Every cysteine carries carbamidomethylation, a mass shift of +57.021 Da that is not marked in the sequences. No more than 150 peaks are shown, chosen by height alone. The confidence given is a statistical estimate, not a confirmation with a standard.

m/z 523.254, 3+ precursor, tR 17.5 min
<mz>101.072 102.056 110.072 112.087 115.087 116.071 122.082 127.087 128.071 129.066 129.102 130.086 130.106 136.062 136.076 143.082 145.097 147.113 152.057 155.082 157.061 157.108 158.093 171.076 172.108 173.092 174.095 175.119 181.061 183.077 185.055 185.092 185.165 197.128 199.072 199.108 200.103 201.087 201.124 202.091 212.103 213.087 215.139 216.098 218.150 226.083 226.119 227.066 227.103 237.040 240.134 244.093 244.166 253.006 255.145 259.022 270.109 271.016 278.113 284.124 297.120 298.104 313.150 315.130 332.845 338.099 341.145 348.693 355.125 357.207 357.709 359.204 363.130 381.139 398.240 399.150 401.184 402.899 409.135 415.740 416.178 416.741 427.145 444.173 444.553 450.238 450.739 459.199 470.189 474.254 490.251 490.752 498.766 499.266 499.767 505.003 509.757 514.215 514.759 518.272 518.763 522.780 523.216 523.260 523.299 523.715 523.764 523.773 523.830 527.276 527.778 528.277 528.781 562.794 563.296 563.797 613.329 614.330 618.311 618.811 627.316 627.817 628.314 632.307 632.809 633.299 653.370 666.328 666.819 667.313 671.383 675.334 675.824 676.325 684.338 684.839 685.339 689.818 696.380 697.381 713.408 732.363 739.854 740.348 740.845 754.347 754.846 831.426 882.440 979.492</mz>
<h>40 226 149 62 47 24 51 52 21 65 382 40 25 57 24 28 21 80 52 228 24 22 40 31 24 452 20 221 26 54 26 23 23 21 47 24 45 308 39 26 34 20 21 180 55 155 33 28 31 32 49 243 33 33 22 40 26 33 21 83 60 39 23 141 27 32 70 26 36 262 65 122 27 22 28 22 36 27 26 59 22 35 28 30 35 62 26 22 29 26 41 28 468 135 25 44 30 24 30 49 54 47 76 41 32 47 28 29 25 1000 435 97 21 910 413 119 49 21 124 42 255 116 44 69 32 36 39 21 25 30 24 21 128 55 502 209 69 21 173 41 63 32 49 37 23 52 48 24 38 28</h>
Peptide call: AENEAGPGEPTRPSR
Reliability: 99%
Chemical formula: C63H102N22O25 | Monoisotopic mass: 1566.7386 Da | Explained intensity: 74% | Bond coverage: 9 of 14 | Precursor neutral mass: 1566.740 Da | Order taken from the database: A1-E2, G8-E9, P10-R12, P13-S14
Peaks accounted for: 175.119 (y_1+ +R), 359.204 (y_3+ +PS), 713.408 (y_6+ +PTR), 357.207 (y_6++), 450.238 (y_8++ +GE), 498.766 (y_9++ +P), 527.276 (y_10++ +G), 562.794 (y_11++ +A), 627.316 (y_12++ +E), 684.338 (y_13++ +N), 201.087 (b_2+ +AE), 315.130 (b_3+ +N), 444.173 (b_4+ +E), 157.108 (y_1-H2O+), 158.093 (y_1-NH3+), 696.380 (y_6-NH3+), 348.693 (y_6-NH3++), 882.440 (y_8-NH3+), 979.492 (y_9-NH3+), 490.251 (y_9-NH3++), 518.272 (y_10-H2O++), 518.763 (y_10-NH3++), 618.311 (y_12-H2O++), 675.334 (y_13-H2O++), 675.824 (y_13-NH3++), 739.854 (y_14-H2O++), 183.077 (b_2-H2O+), 297.120 (b_3-H2O+), 298.104 (b_3-NH3+), 427.145 (b_4-NH3+), 173.092 (a_2+), 416.178 (a_4+), 101.072 (internal-AG-CO), 127.087 (internal-GP-CO), 129.066 (internal-AG), 155.082 (internal-GP), 185.092 (internal-PS), 199.108 (internal-PT), 212.103 (internal-GPG), 216.098 (internal-EN-CO), 226.083 (internal-EN-H2O), 226.119 (internal-AGP), 227.103 (internal-EP), 244.093 (internal-EN), 284.124 (internal-PGE), 341.145 (internal-GPGE), 102.056 (E immonium), 112.087 (R-NH3 immonium), 174.095 (a_2+ M+1), 202.091 (b_2+ M+1), 357.709 (y_6++ M+1), 450.739 (y_8++ M+1), 490.752 (y_9-NH3++ M+1), 499.266 (y_9++ M+1), 499.767 (y_9++ M+2), 527.778 (y_10++ M+1), 528.277 (y_10++ M+2), 528.781 (y_10++ M+3), 563.296 (y_11++ M+1), 563.797 (y_11++ M+2), 618.811 (y_12-H2O++ M+1), 627.817 (y_12++ M+1), 628.314 (y_12++ M+2), 676.325 (y_13-NH3++ M+1), 684.839 (y_13++ M+1), 685.339 (y_13++ M+2), 697.381 (y_6-NH3+ M+1)

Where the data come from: Taxonomy: Macrostomum lignano. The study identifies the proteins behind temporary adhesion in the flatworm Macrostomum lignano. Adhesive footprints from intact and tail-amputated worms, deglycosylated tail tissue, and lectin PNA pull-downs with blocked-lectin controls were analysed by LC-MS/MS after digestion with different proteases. Recorded for this sample: strain: DV1. The peptides come from proteins digested with trypsin. The instrument was Q Exactive, and the fragmentation method was HCD.